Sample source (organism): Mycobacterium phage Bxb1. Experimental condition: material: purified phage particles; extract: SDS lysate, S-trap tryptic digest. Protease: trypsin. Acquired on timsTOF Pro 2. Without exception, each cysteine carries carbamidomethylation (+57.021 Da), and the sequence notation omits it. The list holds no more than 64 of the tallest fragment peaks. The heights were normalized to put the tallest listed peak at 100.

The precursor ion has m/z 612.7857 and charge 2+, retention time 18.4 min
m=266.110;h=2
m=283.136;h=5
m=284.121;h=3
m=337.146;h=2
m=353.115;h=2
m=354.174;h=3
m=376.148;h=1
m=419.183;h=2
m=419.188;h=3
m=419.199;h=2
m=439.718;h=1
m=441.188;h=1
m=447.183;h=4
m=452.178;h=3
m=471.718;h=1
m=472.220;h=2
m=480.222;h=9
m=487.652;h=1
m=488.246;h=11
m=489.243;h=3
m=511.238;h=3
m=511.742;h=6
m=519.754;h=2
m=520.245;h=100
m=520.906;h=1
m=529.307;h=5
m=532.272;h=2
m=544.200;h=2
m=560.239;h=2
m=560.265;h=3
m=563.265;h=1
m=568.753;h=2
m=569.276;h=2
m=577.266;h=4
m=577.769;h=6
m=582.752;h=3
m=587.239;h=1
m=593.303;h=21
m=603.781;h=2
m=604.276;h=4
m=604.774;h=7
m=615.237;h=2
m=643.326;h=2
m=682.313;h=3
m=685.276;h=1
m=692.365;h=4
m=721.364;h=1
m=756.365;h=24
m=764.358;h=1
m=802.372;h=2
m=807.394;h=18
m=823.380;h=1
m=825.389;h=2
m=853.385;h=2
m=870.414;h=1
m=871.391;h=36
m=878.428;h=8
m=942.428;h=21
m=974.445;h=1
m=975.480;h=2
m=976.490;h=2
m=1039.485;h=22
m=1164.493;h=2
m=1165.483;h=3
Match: ANPAN[Deamidated]YLGTM[Oxidation]R
Posterior probability: 99%
Precursor error: -3.0 ppm
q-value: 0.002
From protein: Major capsid protein (14, Q9B0A7)
Protein positions: 104-114
Taxon: Mycobacterium phage
Observed mass: 1223.557 Da
Residues the ladder does not order: T9-R11
Peak identities:
m=266.110;h=2 b3-NH3
m=283.136;h=5 b3
m=284.121;h=3 int. PAN[Deamidated]
m=337.146;h=2 b4-NH3
m=353.115;h=2 unknown
m=354.174;h=3 b4
m=376.148;h=1 unknown
m=419.183;h=2 unknown
m=419.188;h=3 unknown
m=419.199;h=2 unknown
m=439.718;h=1 y8-CH4SO++
m=441.188;h=1 unknown
m=447.183;h=4 int. PAN[Deamidated]Y
m=452.178;h=3 b5-NH3
m=471.718;h=1 y8++
m=472.220;h=2 unknown
m=480.222;h=9 y4
m=487.652;h=1 unknown
m=488.246;h=11 y9-CH4SO++
m=489.243;h=3 unknown
m=511.238;h=3 y9-H2O++
m=511.742;h=6 unknown
m=519.754;h=2 unknown
m=520.245;h=100 y9++
m=520.906;h=1 unknown
m=529.307;h=5 y5-CH4SO
m=532.272;h=2 unknown
m=544.200;h=2 unknown
m=560.239;h=2 unknown
m=560.265;h=3 int. PAN[Deamidated]YL
m=563.265;h=1 unknown
m=568.753;h=2 y10-NH3++
m=569.276;h=2 unknown
m=577.266;h=4 y10++
m=577.769;h=6 unknown
m=582.752;h=3 unknown
m=587.239;h=1 unknown
m=593.303;h=21 y5
m=603.781;h=2 parent-H2O++
m=604.276;h=4 parent-NH3++
m=604.774;h=7 unknown
m=615.237;h=2 b6-NH3
m=643.326;h=2 unknown
m=682.313;h=3 unknown
m=685.276;h=1 unknown
m=692.365;h=4 y6-CH4SO
m=721.364;h=1 unknown
m=756.365;h=24 y6
m=764.358;h=1 unknown
m=802.372;h=2 b8
m=807.394;h=18 y7-CH4SO
m=823.380;h=1 unknown
m=825.389;h=2 unknown
m=853.385;h=2 y7-H2O
m=870.414;h=1 unknown
m=871.391;h=36 y7
m=878.428;h=8 y8-CH4SO
m=942.428;h=21 y8
m=974.445;h=1 unknown
m=975.480;h=2 y9-CH4SO
m=976.490;h=2 y9-CH4SO 13C
m=1039.485;h=22 y9
m=1164.493;h=2 unknown
m=1165.483;h=3 unknown